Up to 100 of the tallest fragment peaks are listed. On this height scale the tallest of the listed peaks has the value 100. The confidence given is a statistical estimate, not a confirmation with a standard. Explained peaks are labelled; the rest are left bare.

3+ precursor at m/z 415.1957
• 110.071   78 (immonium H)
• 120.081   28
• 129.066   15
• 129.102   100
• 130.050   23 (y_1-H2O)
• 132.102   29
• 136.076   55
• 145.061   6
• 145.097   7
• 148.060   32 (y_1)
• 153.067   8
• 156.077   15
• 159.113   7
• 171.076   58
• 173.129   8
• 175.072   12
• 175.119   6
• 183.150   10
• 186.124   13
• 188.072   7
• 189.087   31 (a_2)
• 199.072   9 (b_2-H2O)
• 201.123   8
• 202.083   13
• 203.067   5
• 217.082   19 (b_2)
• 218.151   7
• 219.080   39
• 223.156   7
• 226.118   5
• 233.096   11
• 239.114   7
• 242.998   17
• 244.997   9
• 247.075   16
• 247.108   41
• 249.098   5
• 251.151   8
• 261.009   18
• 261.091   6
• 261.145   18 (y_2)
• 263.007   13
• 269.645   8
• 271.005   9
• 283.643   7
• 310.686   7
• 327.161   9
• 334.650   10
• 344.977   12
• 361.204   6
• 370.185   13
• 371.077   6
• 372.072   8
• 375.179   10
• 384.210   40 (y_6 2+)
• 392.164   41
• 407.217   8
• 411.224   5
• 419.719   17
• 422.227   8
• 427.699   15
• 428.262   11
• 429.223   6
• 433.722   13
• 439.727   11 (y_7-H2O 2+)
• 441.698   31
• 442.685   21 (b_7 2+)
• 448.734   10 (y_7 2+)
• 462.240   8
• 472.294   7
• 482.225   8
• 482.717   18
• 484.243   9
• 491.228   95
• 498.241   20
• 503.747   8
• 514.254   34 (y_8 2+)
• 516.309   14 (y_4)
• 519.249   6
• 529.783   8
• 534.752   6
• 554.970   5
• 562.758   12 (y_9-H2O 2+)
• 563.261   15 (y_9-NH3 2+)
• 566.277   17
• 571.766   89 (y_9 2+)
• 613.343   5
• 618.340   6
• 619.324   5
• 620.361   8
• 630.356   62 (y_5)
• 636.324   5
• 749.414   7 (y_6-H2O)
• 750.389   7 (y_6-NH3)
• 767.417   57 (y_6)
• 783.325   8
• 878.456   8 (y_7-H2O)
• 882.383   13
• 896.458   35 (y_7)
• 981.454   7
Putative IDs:
1. TDMEHNRVLE 0.99
Protein: Fatty acid synthase (FASN, P49327)

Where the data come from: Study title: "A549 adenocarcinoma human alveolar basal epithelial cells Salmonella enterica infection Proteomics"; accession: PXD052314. The study's record names Escherichia coli and Homo sapiens. Sample conditions: strain: A549; material: cells. The spectra come from peptides that were not subjected to protease digestion. Spectra were recorded on Orbitrap Exploris 480 using HCD fragmentation.